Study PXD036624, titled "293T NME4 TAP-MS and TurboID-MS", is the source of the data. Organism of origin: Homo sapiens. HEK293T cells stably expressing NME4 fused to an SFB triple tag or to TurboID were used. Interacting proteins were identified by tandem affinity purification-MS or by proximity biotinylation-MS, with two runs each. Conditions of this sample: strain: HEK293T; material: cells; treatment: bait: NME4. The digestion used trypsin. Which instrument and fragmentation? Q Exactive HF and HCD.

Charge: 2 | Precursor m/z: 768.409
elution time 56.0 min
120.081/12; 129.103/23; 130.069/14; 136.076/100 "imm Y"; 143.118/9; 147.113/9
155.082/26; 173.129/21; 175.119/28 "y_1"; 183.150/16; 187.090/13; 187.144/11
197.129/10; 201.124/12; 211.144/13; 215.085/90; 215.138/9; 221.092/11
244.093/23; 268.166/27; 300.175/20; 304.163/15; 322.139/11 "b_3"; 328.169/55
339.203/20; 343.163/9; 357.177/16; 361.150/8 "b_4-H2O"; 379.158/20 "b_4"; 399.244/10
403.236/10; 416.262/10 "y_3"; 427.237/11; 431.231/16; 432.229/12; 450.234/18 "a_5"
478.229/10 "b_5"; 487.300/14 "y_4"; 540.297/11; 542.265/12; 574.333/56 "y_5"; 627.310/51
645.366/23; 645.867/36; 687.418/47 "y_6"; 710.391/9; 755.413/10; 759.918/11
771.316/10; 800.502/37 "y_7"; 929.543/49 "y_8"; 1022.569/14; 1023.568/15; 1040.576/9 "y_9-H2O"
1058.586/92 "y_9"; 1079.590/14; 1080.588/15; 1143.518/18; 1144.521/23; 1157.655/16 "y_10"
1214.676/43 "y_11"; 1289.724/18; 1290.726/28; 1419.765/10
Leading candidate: TGYGVEELISALQR
Confidence in the match: 0.99
Mods: none
Calculated monoisotopic mass: 1534.7991 Da
Matched intensity: 40%
Cleavages seen: 10 of 13
Protein: Nitric oxide-associated protein 1 (NOA1, Q8NC60)
Protein positions: 320-333
Organism: Homo sapiens